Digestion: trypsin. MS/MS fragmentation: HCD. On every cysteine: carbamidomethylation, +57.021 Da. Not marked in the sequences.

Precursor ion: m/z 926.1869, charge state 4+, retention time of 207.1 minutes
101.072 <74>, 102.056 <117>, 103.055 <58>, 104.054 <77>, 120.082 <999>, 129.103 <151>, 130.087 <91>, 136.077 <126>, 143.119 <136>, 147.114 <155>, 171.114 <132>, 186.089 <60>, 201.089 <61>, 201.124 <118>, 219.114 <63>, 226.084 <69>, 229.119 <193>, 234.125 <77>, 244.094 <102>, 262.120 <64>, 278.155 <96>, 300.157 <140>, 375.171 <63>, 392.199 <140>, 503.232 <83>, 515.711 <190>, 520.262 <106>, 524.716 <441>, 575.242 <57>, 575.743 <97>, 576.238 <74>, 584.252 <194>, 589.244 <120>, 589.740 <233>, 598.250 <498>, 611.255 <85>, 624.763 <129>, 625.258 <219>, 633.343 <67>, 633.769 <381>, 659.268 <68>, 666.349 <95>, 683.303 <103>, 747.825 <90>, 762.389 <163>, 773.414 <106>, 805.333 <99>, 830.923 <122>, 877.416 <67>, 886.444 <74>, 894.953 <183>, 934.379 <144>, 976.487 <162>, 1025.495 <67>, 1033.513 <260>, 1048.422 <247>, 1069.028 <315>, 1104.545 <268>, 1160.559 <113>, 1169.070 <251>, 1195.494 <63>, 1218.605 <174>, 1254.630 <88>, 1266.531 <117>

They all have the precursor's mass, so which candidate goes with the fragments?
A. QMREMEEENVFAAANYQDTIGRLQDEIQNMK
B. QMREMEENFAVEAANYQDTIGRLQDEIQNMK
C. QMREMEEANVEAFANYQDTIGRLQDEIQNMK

Answer: B
The b and y ions that match come to 20 for A, 27 for B and 17 for C.

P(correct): 0.99
Identified fragments: 120.082 = Imm-F; 598.250 = b9²⁺; 524.716 = b8²⁺; 633.769 = b10²⁺; 1069.028 = y18²⁺; 1104.545 = y19²⁺; 1033.513 = y17²⁺; 1169.070 = y20²⁺; 1048.422 = b8; 589.740 = b9-NH3²⁺; 625.258 = b10-NH3²⁺; 229.119 = internal VE; 515.711 = b8-H2O²⁺; 894.953 = y15²⁺; 1218.605 = y21²⁺; 762.389 = y6; 976.487 = y16²⁺; 147.114 = y1; 129.103 = y1-H2O; 934.379 = b7; 300.157 = internal AVE; 392.199 = y3; 143.119 = internal AV-CO; 171.114 = internal AV; 624.763 = b10-H2O²⁺; 136.077 = Imm-Y; 830.923 = y14²⁺; 589.244 = b9-H2O²⁺; 201.124 = internal VE-CO; 1266.531 = b10; 102.056 = Imm-E; 1160.559 = y20-NH3²⁺; 520.262 = y4; 773.414 = y13²⁺; 683.303 = b11²⁺; 244.094 = internal EN; 805.333 = b6; 278.155 = y2; 666.349 = y11²⁺; 130.087 = y1-NH3; 747.825 = b12²⁺; 104.054 = Imm-M; 234.125 = internal NF-CO; 886.444 = y15-NH3²⁺; 101.072 = a1; 226.084 = internal EN-H2O; 659.268 = b5-NH3; 633.343 = y5; 877.416 = y7; 262.120 = internal NF; 1195.494 = b9; 375.171 = y3-NH3; 219.114 = internal FA; 201.089 = internal EA; 186.089 = internal AN